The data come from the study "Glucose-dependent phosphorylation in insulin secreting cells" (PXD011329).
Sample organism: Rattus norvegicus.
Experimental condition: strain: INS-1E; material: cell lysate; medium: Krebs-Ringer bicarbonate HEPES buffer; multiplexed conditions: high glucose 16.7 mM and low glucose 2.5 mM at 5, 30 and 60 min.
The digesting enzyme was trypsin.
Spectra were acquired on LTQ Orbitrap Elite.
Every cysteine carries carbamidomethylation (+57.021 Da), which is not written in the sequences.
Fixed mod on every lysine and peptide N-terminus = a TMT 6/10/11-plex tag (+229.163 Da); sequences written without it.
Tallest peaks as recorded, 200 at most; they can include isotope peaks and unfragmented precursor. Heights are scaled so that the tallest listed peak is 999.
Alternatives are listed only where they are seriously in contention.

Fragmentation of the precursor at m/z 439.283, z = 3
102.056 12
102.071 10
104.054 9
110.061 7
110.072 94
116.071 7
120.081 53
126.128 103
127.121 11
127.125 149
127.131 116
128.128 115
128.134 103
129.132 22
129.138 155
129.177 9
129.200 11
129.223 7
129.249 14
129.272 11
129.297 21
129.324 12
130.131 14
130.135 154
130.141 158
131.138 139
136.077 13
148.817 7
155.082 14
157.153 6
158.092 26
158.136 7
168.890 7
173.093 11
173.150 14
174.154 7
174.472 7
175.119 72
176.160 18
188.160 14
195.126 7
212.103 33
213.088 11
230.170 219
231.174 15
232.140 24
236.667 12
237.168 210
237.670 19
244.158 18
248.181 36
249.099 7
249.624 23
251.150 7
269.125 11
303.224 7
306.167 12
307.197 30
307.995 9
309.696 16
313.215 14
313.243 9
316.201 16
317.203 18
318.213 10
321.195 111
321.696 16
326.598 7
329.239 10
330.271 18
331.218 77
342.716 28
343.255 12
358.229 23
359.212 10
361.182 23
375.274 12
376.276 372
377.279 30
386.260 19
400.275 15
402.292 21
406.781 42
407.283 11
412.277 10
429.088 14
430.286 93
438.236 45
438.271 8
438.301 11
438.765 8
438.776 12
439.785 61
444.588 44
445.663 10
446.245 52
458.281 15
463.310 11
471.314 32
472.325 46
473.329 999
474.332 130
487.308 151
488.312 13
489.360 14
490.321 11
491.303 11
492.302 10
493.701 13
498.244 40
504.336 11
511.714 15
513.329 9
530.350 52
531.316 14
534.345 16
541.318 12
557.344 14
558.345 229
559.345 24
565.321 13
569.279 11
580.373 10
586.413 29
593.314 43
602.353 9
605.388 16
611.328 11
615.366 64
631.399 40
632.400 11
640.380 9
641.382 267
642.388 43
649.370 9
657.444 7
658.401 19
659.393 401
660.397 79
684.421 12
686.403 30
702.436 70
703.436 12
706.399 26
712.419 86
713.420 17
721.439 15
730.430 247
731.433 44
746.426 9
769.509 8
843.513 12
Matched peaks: y1 +K = 376.276; y2 +P = 473.329; y2^2+ = 237.168; y3 +L = 586.413; y4 +A = 657.444; b1 +T = 331.218; b2 +V = 430.286; b3 +G = 487.308; b4 +A = 558.345; b5 +T = 659.393; b6 +A = 730.430; b7 +L = 843.513; b2-H2O = 412.277; b5-H2O = 641.382; b6-H2O = 712.419; a1 = 303.224; a2 = 402.292; a4 = 530.350; a5 = 631.399; a6 = 702.436; internal AT-H2O = 155.082; internal AT = 173.093; intact tag = 230.170; tag reporter = 126.128; tag reporter = 127.121; tag reporter = 127.125; tag reporter = 127.131; tag reporter = 128.128; tag reporter = 128.134; tag reporter = 129.132; tag reporter = 129.138; tag reporter = 130.131; tag reporter = 130.135; tag reporter = 130.141; tag reporter = 131.138; intact tag isotope = 231.174; y2^2+ isotope = 237.670; y1 isotope = 377.279; y2 isotope = 474.332; b3 isotope = 488.312; b4 isotope = 559.345; a5 isotope = 632.400; b5-H2O isotope = 642.388; b5 isotope = 660.397; a6 isotope = 703.436; b6-H2O isotope = 713.420; b6 isotope = 731.433
Ranked matches:
#1 TVGATALPK - 0.99
Elemental formula: C54[13C]8H108N12[15N]2O16
Calculated mass: 1314.8277 Da
Share of listed intensity explained: 72%
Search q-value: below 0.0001
From protein: T-complex protein 1 subunit theta (Cct8, D4ACB8)
Location: 327-335
Order not shown by the fragments: none